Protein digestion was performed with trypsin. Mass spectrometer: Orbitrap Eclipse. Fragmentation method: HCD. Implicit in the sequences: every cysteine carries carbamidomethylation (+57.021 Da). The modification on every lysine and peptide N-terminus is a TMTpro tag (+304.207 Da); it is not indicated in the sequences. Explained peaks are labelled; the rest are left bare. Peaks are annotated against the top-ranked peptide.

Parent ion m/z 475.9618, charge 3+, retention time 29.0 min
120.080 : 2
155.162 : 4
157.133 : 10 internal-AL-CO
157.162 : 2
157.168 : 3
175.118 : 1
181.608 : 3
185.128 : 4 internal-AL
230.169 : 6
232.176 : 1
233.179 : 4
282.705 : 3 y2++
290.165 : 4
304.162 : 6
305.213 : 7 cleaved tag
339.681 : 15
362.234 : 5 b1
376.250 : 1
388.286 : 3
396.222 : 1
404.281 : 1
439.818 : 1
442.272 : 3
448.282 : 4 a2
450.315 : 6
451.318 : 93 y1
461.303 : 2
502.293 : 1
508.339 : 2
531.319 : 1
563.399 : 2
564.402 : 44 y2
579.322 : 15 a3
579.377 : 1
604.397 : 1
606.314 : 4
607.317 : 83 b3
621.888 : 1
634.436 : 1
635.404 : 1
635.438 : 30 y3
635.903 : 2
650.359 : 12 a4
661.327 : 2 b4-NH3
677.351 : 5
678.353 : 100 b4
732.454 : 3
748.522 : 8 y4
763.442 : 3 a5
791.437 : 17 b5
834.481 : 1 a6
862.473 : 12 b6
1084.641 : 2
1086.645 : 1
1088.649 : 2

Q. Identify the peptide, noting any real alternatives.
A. GNMALAIK
ID confidence: very high
Other candidates: none

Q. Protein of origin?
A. Hydroxysteroid dehydrogenase-like protein 2 (HSDL2, Q6YN16), residues 399 to 406.

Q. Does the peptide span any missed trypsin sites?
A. Zero missed sites.